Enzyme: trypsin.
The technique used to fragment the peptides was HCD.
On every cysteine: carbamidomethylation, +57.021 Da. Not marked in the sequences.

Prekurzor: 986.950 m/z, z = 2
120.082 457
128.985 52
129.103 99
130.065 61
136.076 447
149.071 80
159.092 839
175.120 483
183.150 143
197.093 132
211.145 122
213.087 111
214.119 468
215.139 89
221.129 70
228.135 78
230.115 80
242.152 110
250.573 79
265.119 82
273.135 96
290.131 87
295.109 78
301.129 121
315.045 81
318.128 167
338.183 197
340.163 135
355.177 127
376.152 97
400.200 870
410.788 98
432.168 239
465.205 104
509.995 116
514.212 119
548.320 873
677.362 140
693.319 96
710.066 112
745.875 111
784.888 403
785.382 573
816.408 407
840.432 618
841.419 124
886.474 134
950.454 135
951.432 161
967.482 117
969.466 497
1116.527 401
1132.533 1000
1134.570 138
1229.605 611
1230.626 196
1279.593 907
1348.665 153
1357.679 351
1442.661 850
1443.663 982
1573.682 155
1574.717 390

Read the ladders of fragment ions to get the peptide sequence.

Precursor m/z = 986.950, charge = 2+, neutral mass = 1971.885 Da.

From a start of water plus a proton (19.018), the y ions read from the C-terminal end:
y1 175.120: +156.102 = R
y2 338.183: +163.063 = Y
y4 548.320: +210.137 = a gap that may be L/I + P (this step gives no order)
y5 677.362: +129.042 = E
y6 840.432: +163.070 = Y
y7 969.466: +129.034 = E
y8 1132.533: +163.067 = Y
y9 1279.593: +147.060 = F
y10 1442.661: +163.068 = Y
y11 1573.682: +131.021 = M
From the final y ion to the full peptide (MH+): 399.21 = an unassigned stretch

b ladder from the N-terminus, baseline proton = 1.007:
b2 214.119: +213.112 = a gap that may be G + R, or N + V (this step gives no order)
b3 400.200: +186.081 = W

Putting the steps together: (213.112 Da)WMYFYEYE(210.137 Da)YR. This is not a full sequence.

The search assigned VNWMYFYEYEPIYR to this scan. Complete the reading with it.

213.112 = VN (calculated 213.111)
210.137 = PI (calculated 210.137)
The whole peptide comes to 1971.887 Da, against 1971.885 measured.

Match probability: 0.99
Labelled peaks:
* 175.120 = y(1)
* 338.183 = y(2)
* 548.320 = y(4)
* 677.362 = y(5)
* 840.432 = y(6)
* 969.466 = y(7)
* 1132.533 = y(8)
* 1279.593 = y(9)
* 1442.661 = y(10)
* 1573.682 = y(11)
* 214.119 = b(2)
* 400.200 = b(3)
* 197.093 = b(2)-NH3
* 514.212 = b(4)-NH3
* 183.150 = PI-CO internal
* 211.145 = PI internal
* 273.135 = NW-CO internal
* 290.131 = WM-CO internal
* 295.109 = MY internal
* 301.129 = NW internal
* 318.128 = WM internal
* 432.168 = NWM internal
* 120.082 = imm. F
* 136.076 = imm. Y
* 159.092 = imm. W
* 1443.663 = y(10) isotope